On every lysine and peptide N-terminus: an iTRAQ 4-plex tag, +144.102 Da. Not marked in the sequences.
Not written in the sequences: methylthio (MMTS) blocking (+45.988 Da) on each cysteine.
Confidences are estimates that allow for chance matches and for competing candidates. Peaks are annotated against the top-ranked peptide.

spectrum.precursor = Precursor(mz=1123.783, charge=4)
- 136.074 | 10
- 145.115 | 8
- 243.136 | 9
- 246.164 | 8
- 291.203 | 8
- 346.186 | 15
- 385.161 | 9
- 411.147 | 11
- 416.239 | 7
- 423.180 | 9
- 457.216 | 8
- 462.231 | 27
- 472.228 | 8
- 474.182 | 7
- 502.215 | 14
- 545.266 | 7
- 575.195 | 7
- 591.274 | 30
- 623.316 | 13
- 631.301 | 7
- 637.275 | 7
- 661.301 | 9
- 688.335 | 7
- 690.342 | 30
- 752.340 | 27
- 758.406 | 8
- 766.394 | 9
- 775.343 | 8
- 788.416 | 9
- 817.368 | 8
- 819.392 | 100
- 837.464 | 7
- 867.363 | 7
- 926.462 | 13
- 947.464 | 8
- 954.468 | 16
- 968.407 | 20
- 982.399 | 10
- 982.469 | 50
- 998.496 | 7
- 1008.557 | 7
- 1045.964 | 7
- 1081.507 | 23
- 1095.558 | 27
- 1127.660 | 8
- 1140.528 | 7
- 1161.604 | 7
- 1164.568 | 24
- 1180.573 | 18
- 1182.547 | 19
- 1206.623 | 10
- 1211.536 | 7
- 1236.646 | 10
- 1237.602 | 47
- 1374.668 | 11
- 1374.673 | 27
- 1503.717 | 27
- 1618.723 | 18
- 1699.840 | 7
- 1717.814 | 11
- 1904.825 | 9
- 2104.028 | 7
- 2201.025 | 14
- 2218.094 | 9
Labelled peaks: 411.147 [y3], 752.340 [y6], 867.363 [y7], 968.407 [y8], 1081.507 [y9], 1180.573 [y10], 1237.602 [y11], 1374.668 [y12], 1503.717 [y13], 1618.723 [y14], 1717.814 [y15], 1045.964 [y19^2+], 462.231 [b3], 591.274 [b4], 690.342 [b5], 819.392 [b6], 1182.547 [b9], 2201.025 [y20-H2O], 1164.568 [b9-H2O], 243.136 [internal IE], 136.074 [immonium Y]
Peptide call: TTDEVEYLSAIEEGNYMIAQANSTVDEHGVLTDELVSCR
Match confidence: 90%
Cleavages seen: 17 of 38 | Protein's organism: Acidithiobacillus ferrooxidans | Measured neutral mass: 4491.103 Da

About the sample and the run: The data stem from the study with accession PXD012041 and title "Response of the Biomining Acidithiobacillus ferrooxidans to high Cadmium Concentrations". Sample source (organism): Acidithiobacillus ferrooxidans ATCC 53993. Conditions of this sample: strain: ATCC 53993; material: cells; itraq mix: control (114), adapted to 100 mM CdSO4 (115), 60 min shock in 75 mM CdSO4 (116). The enzyme used for digestion was trypsin. The instrument in this experiment was TripleTOF 5600.